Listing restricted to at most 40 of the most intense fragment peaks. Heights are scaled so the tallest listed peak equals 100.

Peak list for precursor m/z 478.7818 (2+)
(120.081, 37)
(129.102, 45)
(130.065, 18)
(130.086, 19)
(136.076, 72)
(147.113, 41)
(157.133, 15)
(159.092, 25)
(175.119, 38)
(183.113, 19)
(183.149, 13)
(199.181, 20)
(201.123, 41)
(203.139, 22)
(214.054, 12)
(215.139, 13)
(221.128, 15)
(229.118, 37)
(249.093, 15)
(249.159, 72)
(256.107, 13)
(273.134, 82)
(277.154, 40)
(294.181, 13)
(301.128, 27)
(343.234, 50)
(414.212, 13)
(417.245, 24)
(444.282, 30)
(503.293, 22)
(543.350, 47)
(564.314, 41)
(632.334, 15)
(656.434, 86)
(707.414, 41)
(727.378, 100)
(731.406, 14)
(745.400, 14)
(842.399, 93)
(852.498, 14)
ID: NWLVTPVK - 0.99
Modifications: none; Error: -0.1 ppm; Bonds covered: 5 of 7; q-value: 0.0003; Residues the ladder does not order: N1-W2, P6-V7
Assigned peaks: 129.10 [y1-H2O] | 130.09 [y1-NH3] | 147.11 [y1] | 159.09 [immonium W] | 273.13 [a2] | 301.13 [b2] | 343.23 [y3] | 414.21 [b3] | 444.28 [y4] | 543.35 [y5] | 656.43 [y6]
Likely also present: IDYFLER/2 at m/z 478.25, with 175.12 [y1] | 229.12 [b2] | 417.25 [y3] | 564.31 [y4] | 727.38 [y5] | 842.40 [y6]

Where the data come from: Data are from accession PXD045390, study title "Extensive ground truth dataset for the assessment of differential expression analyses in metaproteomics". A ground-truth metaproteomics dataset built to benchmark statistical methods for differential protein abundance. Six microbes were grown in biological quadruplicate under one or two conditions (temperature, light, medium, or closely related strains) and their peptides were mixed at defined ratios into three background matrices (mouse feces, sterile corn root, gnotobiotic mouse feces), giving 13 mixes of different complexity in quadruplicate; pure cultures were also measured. The protease here was trypsin. Acquired on Orbitrap Exploris 480 with HCD.